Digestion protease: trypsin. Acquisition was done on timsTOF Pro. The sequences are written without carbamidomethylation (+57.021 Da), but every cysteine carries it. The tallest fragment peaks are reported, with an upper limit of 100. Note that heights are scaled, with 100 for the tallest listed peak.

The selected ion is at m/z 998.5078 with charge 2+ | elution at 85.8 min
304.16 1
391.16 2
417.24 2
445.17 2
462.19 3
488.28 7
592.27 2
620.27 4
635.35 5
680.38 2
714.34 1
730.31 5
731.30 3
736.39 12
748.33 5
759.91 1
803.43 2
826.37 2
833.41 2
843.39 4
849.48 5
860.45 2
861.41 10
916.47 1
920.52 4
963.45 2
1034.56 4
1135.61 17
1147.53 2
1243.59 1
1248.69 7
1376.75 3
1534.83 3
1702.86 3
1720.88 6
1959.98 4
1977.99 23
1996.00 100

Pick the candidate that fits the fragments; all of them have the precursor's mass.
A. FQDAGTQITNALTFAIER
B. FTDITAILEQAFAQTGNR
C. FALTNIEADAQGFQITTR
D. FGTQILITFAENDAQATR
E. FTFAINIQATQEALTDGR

Choice A, FQDAGTQITNALTFAIER.

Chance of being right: 99%
Matched peaks: [(304.16, "y2"), (391.16, "b3"), (417.24, "y3"), (445.17, "b4-NH3"), (462.19, "b4"), (488.28, "y4"), (592.27, "a6"), (620.27, "b6"), (635.35, "y5"), (680.38, "y12-NH3^2"), (730.31, "b7-H2O"), (731.30, "b7-NH3"), (736.39, "y6"), (748.33, "b7"), (803.43, "y15^2"), (833.41, "a8"), (843.39, "b8-H2O"), (849.48, "y7"), (861.41, "b8"), (916.47, "y17-NH3^2"), (920.52, "y8"), (1034.56, "y9"), (1135.61, "y10"), (1147.53, "b11"), (1243.59, "b12-NH3"), (1248.69, "y11"), (1376.75, "y12"), (1534.83, "y14"), (1702.86, "y16-H2O"), (1720.88, "y16"), (1996.00, "parent")]